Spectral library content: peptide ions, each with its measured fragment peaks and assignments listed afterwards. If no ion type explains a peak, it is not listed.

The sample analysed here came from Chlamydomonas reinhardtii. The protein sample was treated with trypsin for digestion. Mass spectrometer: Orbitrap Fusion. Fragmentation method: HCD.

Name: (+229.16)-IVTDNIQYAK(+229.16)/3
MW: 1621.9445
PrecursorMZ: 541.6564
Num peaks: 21
101.071 3 Q immonium
136.076 11 Y immonium
230.171 17 intact tag
315.260 3 a1
343.255 12 b1
376.276 34 y1
442.324 14 b2
447.314 53 y2
525.359 2 b3-H2O
543.372 12 b3
610.378 66 y3
658.399 40 b4
720.428 3 y4-H2O
721.410 17 y4-NH3
738.437 24 y4
744.449 6 a5
754.437 3 b5-H2O
772.442 100 b5
857.536 5 a6
885.527 21 b6
1013.583 7 b7
ID confidence: 0.99

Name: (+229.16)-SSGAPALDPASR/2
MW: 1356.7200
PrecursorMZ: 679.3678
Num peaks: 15
112.087 2 R-NH3 immonium
158.090 3 y1-NH3
175.120 15 y1
230.171 40 intact tag
289.207 3 a1
413.216 6 y4-NH3
430.241 100 y4
461.254 3 b3
504.299 6 a4
532.293 19 b4
700.386 7 b6
813.468 7 b7
826.445 5 y8
928.495 72 b8
1041.535 5 y11
ID confidence: 0.98

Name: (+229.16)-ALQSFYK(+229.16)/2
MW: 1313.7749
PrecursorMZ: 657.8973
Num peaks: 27
120.080 6 F immonium
136.075 5 Y immonium
230.170 100 intact tag
273.213 25 a1
301.208 64 b1
376.276 62 y1
386.301 10 a2
414.292 49 b2
514.356 9 a3
539.341 38 y2
542.351 49 b3
611.376 5 b4-H2O
629.383 32 b4
648.890 17 p-H2O^2+
649.387 33 p-NH3^2+
686.408 28 y3
748.455 15 a5
755.430 3 y4-H2O
758.438 5 b5-H2O
773.441 71 y4
776.450 31 b5
883.485 6 y5-H2O
884.478 13 y5-NH3
901.503 55 y5
911.514 8 a6
939.515 26 b6
1014.585 57 y6
ID confidence: 0.99

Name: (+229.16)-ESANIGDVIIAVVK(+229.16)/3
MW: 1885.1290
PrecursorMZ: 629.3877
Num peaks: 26
143.118 1 internal IG-CO
157.134 2 internal IA-CO
171.113 1 internal IG
185.129 4 internal IA
199.181 3 internal II-CO
227.176 3 internal II
230.170 4 intact tag
284.197 2 internal IAV
286.140 5 internal IGD
298.212 2 internal IIA
376.276 40 y1
446.245 1 b2
475.345 65 y2
517.283 4 b3
574.414 53 y3
631.327 32 b4
645.451 67 y4
716.420 1 a5
744.411 10 b5
758.536 39 y5
801.432 5 b6
871.620 9 y6
916.459 100 b7
987.535 2 a8
1015.528 64 b8
1128.612 25 b9
ID confidence: 0.90

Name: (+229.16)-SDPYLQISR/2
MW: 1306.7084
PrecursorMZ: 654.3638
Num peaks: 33
136.076 2 Y immonium
158.093 2 y1-NH3
175.119 10 y1
230.171 12 intact tag
242.150 2 internal LQ
245.125 4 y2-NH3
261.124 1 internal PY
262.152 2 y2
289.207 1 a1
317.202 4 b1
358.209 2 y3-NH3
414.219 1 b2-H2O
432.230 62 b2
486.270 1 y4-NH3
503.296 2 y4
529.283 2 b3
615.352 2 internal PYLQI
616.379 1 y5
645.359 11 p-H2O^2+
664.351 2 a4
692.347 16 b4
777.437 3 a5
779.445 1 y6
805.432 12 b5
858.487 3 y7-H2O
859.475 4 y7-NH3
876.496 100 y7
905.497 1 a6
933.492 16 b6
973.508 1 y8-H2O
991.522 4 y8
1046.577 4 b7
1133.598 4 b8
ID confidence: 0.99